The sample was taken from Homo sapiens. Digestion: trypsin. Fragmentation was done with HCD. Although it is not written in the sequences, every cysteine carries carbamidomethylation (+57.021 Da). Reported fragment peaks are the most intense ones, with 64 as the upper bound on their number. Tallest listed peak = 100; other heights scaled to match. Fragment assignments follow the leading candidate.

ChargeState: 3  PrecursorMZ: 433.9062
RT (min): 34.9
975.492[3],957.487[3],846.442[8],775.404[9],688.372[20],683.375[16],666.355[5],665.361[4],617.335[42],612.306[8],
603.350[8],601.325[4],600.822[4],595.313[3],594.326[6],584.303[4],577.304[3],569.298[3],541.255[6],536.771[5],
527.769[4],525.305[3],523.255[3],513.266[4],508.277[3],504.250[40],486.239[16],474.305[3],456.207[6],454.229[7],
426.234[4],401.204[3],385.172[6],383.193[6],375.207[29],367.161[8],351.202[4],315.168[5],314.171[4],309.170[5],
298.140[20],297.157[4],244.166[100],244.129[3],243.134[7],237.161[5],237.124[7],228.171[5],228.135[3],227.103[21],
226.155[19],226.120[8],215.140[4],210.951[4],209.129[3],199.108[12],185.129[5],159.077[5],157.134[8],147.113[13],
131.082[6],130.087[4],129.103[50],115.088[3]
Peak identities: {"y1": 147.113, "y2": 244.166, "y3": 375.207, "y4": 504.250, "y5": 617.335, "y5++": 309.170, "y6": 688.372, "y7": 775.404, "y8": 846.442, "y9": 975.492, "y10++": 536.771, "y11++": 600.822, "b2": 228.171, "b5": 525.305, "b7": 683.375, "b11++": 577.304, "y1-H2O": 129.103, "y1-NH3": 130.087, "y2-H2O": 226.155, "y4-H2O": 486.239, "y10-H2O++": 527.769, "b5-NH3": 508.277, "b6-H2O": 594.326, "b6-NH3": 595.313, "b7-H2O": 665.361, "int AS-CO": 131.082, "int AL-CO": 157.134, "int AS": 159.077, "int AL": 185.129, "int PQ[+0.9840]-CO": 199.108, "int LE-CO": 215.140, "int PQ[+0.9840]": 227.103, "int LE": 243.134, "int PQ[+0.9840]A": 298.140, "int ALE": 314.171, "int PQ[+0.9840]AS": 385.172, "int SALE": 401.204, "int KPQ[+0.9840]A": 426.234, "int PQ[+0.9840]ASA": 456.207, "int PQ[+0.9840]ASAL": 569.298, "y11++ 13C": 601.325}
Potential peptides:
  VKPQ[+0.9840]ASALEMPK [near certain, 99%]
Modifications: deamidation on Q4 | Intensity explained: 82% | Species: Homo sapiens | Residues whose order the peaks leave open: none